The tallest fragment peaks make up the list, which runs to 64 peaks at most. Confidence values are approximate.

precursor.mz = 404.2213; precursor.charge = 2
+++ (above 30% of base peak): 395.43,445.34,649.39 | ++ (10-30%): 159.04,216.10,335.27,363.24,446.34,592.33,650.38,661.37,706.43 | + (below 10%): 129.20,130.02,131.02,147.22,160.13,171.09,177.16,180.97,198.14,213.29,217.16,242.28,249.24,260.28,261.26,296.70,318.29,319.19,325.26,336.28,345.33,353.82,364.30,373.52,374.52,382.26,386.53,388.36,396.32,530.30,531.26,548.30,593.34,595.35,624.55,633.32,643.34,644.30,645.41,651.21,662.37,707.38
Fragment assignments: y1 = 147.22; y2 = 260.28; y3 = 388.36; y4 = 445.34; y5 = 592.33; y6 = 649.39; y6 2+ = 325.26; y7 = 706.43; y7 2+ = 353.82; b2 = 159.04; b3 = 216.10; b4 = 363.24; b6 = 548.30; b7 = 661.37; b3-H2O = 198.14; b6-H2O = 530.30; b7-H2O = 643.34; b7-NH3 = 644.30; prec-H2O 2+ = 395.43; b4 13C = 364.30; y4 13C = 446.34; y5 13C = 593.34; b7-NH3 13C = 645.41; y6 13C = 650.38; b7 13C = 662.37; y7 13C = 707.38
Candidates: {"TGGFGQIK": "99%"}
Modifications: none
Elemental formula: C36H58N10O11
Calculated mass: 806.4287 Da
Precursor mass error: -0.7 ppm
Share of listed intensity explained: 84%
Backbone bonds with an ion: 7 of 7
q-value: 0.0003
Residues the ladder does not order: none

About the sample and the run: Species in the dataset: Bathymodiolus thermophilus and Bathymodiolus azoricus. Sample conditions: material: gill tissue. Enzyme used for proteolysis: trypsin. Expect fragment mass errors of up to 0.5 m/z.